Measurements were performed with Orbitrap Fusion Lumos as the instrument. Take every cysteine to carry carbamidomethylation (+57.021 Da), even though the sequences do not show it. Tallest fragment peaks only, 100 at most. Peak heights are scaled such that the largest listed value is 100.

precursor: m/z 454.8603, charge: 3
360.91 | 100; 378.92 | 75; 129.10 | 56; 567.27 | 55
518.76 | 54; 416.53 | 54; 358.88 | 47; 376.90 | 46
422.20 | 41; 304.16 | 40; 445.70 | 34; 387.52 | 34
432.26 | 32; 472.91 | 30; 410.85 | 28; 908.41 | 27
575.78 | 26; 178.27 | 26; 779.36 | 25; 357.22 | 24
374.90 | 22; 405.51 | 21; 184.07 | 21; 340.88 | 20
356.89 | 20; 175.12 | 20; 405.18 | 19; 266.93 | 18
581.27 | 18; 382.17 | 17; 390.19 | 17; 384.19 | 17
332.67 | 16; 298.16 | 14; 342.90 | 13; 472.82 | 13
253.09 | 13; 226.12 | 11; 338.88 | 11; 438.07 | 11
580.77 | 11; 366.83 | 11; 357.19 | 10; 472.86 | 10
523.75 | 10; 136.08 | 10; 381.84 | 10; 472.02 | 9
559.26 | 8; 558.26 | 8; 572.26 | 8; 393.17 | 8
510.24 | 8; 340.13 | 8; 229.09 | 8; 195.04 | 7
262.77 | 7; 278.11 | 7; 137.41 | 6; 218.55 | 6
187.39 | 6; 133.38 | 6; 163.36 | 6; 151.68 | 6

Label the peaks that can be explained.
y1	175.12
y2	304.16
y3	432.26
y4^2	298.16
b2	229.09
b3	357.19
y5-H3PO4^2	332.67
y6-H3PO4	779.36
y6-H3PO4^2	390.19
y7-H3PO4	908.41
y8-H3PO4^2	518.76
y9-H3PO4^2	575.78
parent-H3PO4^3	422.20
immonium Y	136.08

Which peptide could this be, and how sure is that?
NNKEDS[Phospho]YKER (prob. 0.99)

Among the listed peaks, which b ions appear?
b2 and b3.

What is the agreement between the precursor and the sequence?
Calculated m/z 454.8610 implies an error of -1.6 ppm.

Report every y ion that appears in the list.
y1, y2, y3 and y4.